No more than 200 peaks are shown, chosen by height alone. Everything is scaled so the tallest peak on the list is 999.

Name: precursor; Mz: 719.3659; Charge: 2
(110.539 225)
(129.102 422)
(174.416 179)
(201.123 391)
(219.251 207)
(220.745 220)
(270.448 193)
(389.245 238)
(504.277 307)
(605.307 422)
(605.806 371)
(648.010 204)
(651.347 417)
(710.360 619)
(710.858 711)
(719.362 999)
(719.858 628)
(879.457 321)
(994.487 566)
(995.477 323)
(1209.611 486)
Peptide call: EVSKDEVFDLTR
Probability correct: 0.99
Molecular formula: C62H100N16O23
Theoretical neutral mass: 1436.7147 Da
Precursor mass error: +1.8 ppm
Intensity explained: 74%
Bond coverage: 5 of 11
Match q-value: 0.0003
Organism: Eubacterium maltosivorans
Observed mass: 1436.717 Da
Residues whose order the peaks leave open: E1-V2, S3-K4, E6-V7, D9-R12
Ions assigned:
m/z 201.123: a2
m/z 504.277: y4
m/z 605.307: y10^2+
m/z 605.806: y10^2+ isotope
m/z 651.347: y5
m/z 710.360: parent-H2O^2+
m/z 710.858: parent-NH3^2+
m/z 719.362: parent^2+
m/z 719.858: parent^2+ isotope
m/z 879.457: y7
m/z 994.487: y8
m/z 1209.611: y10

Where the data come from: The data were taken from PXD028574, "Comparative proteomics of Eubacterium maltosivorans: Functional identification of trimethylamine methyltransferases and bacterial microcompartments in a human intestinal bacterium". The sample comes from Eubacterium maltosivorans. Digested with trypsin. Run on Orbitrap Exploris 480, fragmented with HCD.